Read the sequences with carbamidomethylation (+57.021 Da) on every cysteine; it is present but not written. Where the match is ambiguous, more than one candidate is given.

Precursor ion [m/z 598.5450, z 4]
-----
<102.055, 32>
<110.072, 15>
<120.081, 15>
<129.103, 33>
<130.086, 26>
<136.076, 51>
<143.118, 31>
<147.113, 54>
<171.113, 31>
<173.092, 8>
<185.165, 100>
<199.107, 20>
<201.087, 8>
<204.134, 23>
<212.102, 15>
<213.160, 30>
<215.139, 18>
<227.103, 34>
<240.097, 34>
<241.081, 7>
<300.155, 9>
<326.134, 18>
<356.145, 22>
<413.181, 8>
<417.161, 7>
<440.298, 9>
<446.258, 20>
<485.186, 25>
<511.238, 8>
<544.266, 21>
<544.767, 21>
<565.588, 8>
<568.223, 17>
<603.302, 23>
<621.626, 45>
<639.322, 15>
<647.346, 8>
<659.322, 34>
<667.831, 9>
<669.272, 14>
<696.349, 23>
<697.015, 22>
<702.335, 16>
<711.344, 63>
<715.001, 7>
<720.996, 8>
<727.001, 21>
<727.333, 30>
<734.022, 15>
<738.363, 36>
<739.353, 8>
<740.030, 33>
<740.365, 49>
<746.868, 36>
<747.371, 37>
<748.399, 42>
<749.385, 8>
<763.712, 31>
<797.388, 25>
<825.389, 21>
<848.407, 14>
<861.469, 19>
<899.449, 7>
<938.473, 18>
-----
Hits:
1. LVPEEETTASENTEITSERQK (prob. 0.99)
Modifications: none
Chemical formula: C98H163N27O42
Calculated mass: 2390.1449 Da
Bond coverage: 10 of 20
Taxon: Homo sapiens
Observed mass: 2390.151 Da
Residues the ladder does not order: L1-V2, P3-T7, N12-E14, S17-Q20
What each peak is:
mz,ion
102.055,E immonium
129.103,y1-18
130.086,y1-17
147.113,y1
185.165,a2
213.160,b2
356.145,internal-PEE
485.186,internal-PEEE
603.302,y10^2+
647.346,y5
659.322,y11-17^2+
667.831,y11^2+
702.335,y12-18^2+
711.344,y12^2+
727.001,y19^3+
727.333,y19^3+ M+1
738.363,y13-17^2+
746.868,y13^2+
747.371,y13^2+ M+1
748.399,y6
797.388,y14^2+
861.469,y7
899.449,b8

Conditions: Species of origin: Homo sapiens. Conditions of this sample: material: colorectal tissue, microdissected cells (FFPE); clinical group: adenoma. Enzymatic digestion was performed using trypsin. The spectra were recorded with HCD fragmentation.